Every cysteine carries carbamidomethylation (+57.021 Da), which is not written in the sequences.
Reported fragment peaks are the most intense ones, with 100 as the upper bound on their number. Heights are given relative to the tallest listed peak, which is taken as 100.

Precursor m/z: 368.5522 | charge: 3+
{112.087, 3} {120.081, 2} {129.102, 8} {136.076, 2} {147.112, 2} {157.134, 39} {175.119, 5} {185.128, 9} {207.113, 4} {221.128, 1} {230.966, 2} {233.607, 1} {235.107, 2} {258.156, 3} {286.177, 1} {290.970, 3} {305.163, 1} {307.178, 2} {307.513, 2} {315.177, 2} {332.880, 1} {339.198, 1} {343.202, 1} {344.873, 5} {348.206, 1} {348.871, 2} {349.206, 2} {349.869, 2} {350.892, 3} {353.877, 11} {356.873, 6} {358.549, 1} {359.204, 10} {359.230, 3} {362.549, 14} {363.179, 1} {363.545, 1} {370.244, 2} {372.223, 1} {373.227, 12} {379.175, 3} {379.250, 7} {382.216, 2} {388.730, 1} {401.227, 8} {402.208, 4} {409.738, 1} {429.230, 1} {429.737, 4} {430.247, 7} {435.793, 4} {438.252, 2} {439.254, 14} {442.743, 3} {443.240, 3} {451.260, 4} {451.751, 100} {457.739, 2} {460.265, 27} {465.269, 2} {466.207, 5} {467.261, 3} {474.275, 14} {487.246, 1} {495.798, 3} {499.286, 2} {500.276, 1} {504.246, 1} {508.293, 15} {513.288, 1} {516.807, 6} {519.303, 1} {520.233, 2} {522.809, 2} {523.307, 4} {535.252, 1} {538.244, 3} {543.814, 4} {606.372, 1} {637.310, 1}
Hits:
#1 AITFRRPSR (confidence 0.98)
Mods: none; Elemental formula: C48H82N18O12; Calculated mass: 1102.6360 Da; Precursor mass error: -1.1 ppm; Share of listed intensity explained: 60%; Backbone bonds with an ion: 6 of 8; Order taken from the database: F4-R5, P7-S8
Explained peaks: y7-NH3^2 (451.751), a2 (157.134), y7^2 (460.265), y8-NH3^2 (508.293), precursor-H2O^3 (362.549), b6^2 (373.227), y3 (359.204), b2 (185.128), y6-NH3^2 (401.227), y8^2 (516.807), y1 (175.119), y8^3 (344.873), y7-H2O^2 (451.260), y4^2 (258.156), imm. R-NH3 (112.087), b8^2 (465.269), imm. F (120.081), y7^3 (307.178), y6^2 (409.738), b3 (286.177)

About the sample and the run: Recorded for this sample: run type: standard. Fragment ions were generated by HCD. Source: synthetic peptides.